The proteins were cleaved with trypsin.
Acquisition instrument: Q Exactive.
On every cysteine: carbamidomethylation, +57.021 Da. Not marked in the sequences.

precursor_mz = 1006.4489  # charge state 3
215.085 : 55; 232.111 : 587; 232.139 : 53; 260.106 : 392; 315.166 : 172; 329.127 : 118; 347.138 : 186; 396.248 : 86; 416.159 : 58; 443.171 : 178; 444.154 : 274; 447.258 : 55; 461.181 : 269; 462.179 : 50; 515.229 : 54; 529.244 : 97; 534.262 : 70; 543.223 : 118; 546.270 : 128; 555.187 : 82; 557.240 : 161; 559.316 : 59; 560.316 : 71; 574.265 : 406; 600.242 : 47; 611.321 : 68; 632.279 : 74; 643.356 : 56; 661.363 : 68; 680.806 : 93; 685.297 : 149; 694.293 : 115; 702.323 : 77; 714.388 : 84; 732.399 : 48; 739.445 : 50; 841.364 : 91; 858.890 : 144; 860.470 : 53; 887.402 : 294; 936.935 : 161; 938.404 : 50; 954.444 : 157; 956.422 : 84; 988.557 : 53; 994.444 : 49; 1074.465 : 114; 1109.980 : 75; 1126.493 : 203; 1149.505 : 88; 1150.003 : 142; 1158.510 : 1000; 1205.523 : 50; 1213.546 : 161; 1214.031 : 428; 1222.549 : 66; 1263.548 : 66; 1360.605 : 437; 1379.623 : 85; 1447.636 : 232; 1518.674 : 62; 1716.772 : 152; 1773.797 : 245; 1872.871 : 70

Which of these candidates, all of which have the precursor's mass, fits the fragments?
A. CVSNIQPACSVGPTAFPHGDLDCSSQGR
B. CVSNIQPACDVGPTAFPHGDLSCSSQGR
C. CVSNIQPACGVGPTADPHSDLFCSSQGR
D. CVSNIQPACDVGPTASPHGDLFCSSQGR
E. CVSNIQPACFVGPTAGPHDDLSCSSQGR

D. The matched b and y ions number 14 for A, 22 for B, 16 for C, 29 for D and 14 for E.

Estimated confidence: 99%
Assignments:
* 232.111 = a2
* 232.139 = y2
* 260.106 = b2
* 315.166 = SNI internal
* 329.127 = b3-H2O
* 347.138 = b3
* 443.171 = b4-H2O
* 444.154 = b4-NH3
* 461.181 = b4
* 534.262 = y5
* 543.223 = PACDV internal
* 546.270 = a5
* 557.240 = b5-NH3
* 574.265 = b5
* 600.242 = PACDVG internal
* 632.279 = y11^2
* 680.806 = y12^2
* 685.297 = b6-NH3
* 694.293 = y6
* 702.323 = b6
* 841.364 = y7
* 858.890 = y16^2
* 887.402 = y17^2
* 936.935 = y18^2
* 954.444 = y8
* 994.444 = y19^2
* 1074.465 = y20^2
* 1109.980 = y21^2
* 1126.493 = y10
* 1149.505 = y22-H2O^2
* 1150.003 = y22-NH3^2
* 1158.510 = y22^2
* 1214.031 = y23-NH3^2
* 1222.549 = y23^2
* 1263.548 = y11
* 1360.605 = y12
* 1379.623 = y26^2
* 1447.636 = y13
* 1518.674 = y14
* 1716.772 = y16
* 1773.797 = y17
* 1872.871 = y18